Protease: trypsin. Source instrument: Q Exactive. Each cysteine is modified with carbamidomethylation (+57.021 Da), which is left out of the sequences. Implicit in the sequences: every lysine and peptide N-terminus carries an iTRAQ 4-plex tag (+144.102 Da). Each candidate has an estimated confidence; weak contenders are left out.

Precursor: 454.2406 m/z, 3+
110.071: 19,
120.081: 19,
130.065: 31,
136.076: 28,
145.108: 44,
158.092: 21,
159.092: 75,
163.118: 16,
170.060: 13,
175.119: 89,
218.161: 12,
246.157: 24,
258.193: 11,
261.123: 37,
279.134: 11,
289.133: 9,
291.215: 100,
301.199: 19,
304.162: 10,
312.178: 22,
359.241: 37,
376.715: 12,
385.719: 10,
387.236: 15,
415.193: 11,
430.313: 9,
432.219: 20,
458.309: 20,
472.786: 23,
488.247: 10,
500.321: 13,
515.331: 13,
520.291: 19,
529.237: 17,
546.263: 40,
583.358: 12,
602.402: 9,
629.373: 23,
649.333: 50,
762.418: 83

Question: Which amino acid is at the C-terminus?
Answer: Arginine (R)

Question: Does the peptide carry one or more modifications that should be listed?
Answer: Negative.

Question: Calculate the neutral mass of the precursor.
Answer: 1359.700 Da, the result of (m/z minus 1.00728) times 3.

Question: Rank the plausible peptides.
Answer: {"TLVGNWNQER": "99%"}

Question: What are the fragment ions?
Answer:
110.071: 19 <?>,
120.081: 19 <?>,
130.065: 31 <?>,
136.076: 28 <?>,
145.108: 44 <whole tag>,
158.092: 21 <y1-NH3>,
159.092: 75 <imm W>,
163.118: 16 <?>,
170.060: 13 <?>,
175.119: 89 <y1>,
218.161: 12 <a1>,
246.157: 24 <b1>,
258.193: 11 <?>,
261.123: 37 <?>,
279.134: 11 <?>,
289.133: 9 <?>,
291.215: 100 <?>,
301.199: 19 <?>,
304.162: 10 <y2>,
312.178: 22 <?>,
359.241: 37 <b2>,
376.715: 12 <?>,
385.719: 10 <?>,
387.236: 15 <?>,
415.193: 11 <y3-NH3>,
430.313: 9 <a3>,
432.219: 20 <y3>,
458.309: 20 <b3>,
472.786: 23 <?>,
488.247: 10 <?>,
500.321: 13 <?>,
515.331: 13 <b4>,
520.291: 19 <?>,
529.237: 17 <y4-NH3>,
546.263: 40 <y4>,
583.358: 12 <?>,
602.402: 9 <?>,
629.373: 23 <b5>,
649.333: 50 <?>,
762.418: 83 <?>